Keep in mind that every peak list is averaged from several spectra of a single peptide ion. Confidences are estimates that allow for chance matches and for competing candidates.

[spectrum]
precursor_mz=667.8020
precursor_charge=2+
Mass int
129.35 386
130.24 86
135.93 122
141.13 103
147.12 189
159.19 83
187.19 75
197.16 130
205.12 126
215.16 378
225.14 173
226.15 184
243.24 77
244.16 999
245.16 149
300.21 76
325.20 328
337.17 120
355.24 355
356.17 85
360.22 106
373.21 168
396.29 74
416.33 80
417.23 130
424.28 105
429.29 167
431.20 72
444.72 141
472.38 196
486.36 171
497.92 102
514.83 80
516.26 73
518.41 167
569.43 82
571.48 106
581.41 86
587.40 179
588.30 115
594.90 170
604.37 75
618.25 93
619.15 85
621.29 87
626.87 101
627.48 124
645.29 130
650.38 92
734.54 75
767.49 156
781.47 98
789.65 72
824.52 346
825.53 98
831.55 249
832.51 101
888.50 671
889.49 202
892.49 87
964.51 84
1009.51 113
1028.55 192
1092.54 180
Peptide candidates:
  ELGM(ox)GPM(ox)DVEPK (99%)
Monoisotopic mass: 1333.5894 Da
Bond coverage: 10 of 11
Residues whose order the peaks leave open: E1-L2
Ions assigned: {"147.12": "y_1", "215.16": "a_2", "225.14": "b_2-18", "226.15": "y_2-18 or b_2-17", "243.24": "b_2", "244.16": "y_2", "300.21": "b_3", "355.24": "y_3-18", "356.17": "y_3-18+i", "373.21": "y_3", "416.33": "y_7^2", "429.29": "b_4-18", "472.38": "y_4", "486.36": "b_5-18", "518.41": "y_9^2", "587.40": "y_5", "734.54": "y_6", "831.55": "y_7", "832.51": "y_7+i", "888.50": "y_8", "889.49": "y_8+i", "1092.54": "y_10"}

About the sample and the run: Organism(s): Zea mays. Peptide fragmentation: HCD. MS2 resolution: low (0.5 m/z tolerance).